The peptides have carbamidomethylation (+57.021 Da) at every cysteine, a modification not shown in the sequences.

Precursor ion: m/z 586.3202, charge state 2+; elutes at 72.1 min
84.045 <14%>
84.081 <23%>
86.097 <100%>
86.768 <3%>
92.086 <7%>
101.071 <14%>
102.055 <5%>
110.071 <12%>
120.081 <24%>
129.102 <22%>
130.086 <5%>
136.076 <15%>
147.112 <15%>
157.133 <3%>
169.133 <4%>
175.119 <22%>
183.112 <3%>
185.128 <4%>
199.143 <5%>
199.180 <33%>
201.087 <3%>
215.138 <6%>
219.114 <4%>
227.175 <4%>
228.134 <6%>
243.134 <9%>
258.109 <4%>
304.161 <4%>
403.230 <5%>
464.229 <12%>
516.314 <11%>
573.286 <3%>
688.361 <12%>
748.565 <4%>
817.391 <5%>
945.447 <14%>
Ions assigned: 175.119: y(1) | 304.161: y(2) | 403.230: y(3) | 516.314: y(4) | 688.361: y(6) | 227.175: b(2) | 464.229: y(8)-H2O^2 | 199.180: a(2) | 258.109: int(QE) | 84.045: Imm-E-H2O | 86.097: Imm-L/I | 101.071: Imm-Q | 102.055: Imm-E
Best candidate: LIQEGDIVER 99%
Mods: none
Molecular formula: C50H86N14O18
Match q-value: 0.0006

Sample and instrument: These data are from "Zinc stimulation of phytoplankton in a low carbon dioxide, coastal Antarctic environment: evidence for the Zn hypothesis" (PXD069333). Sample details: organism: marine phytoplankton community (marine metagenome); material: seawater particulate biomass on GFF filter; setting: coastal Antarctic surface ocean, shipboard incubation. Proteins were cut into peptides with trypsin. Run on Orbitrap Fusion.